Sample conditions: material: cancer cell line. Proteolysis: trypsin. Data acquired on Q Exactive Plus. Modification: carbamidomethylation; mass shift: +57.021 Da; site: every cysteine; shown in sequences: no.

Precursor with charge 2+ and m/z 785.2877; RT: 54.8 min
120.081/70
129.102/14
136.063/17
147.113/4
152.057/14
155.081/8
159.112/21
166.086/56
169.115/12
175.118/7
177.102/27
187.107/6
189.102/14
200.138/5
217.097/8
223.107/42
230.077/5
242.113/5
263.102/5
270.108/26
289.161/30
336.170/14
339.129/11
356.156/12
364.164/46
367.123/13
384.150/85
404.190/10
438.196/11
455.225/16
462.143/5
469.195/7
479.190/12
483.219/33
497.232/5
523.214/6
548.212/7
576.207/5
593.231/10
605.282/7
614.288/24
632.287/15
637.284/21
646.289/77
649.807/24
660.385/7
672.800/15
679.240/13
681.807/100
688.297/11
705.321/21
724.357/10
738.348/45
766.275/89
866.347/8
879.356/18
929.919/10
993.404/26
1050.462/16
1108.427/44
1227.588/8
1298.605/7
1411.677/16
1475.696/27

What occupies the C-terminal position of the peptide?
Arginine (R).

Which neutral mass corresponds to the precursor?
1568.561 Da [(m/z − 1.00728) × 2].

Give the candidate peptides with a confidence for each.
S(ph)FFDNISCDDNR (confidence 99%)

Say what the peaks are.
m/z 175.12: y1
m/z 289.16: y2
m/z 404.19: y3
m/z 679.24: y5
m/z 766.28: y6
m/z 879.36: y7
m/z 993.40: y8
m/z 1108.43: y9
m/z 462.14: b3
m/z 217.10: b2-H3PO4
m/z 364.16: b3-H3PO4
m/z 479.19: b4-H3PO4
m/z 593.23: b5-H3PO4
m/z 120.08: imm(F)

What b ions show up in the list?
b3.

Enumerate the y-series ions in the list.
y1, y2, y3, y5, y6, y7, y8 and y9.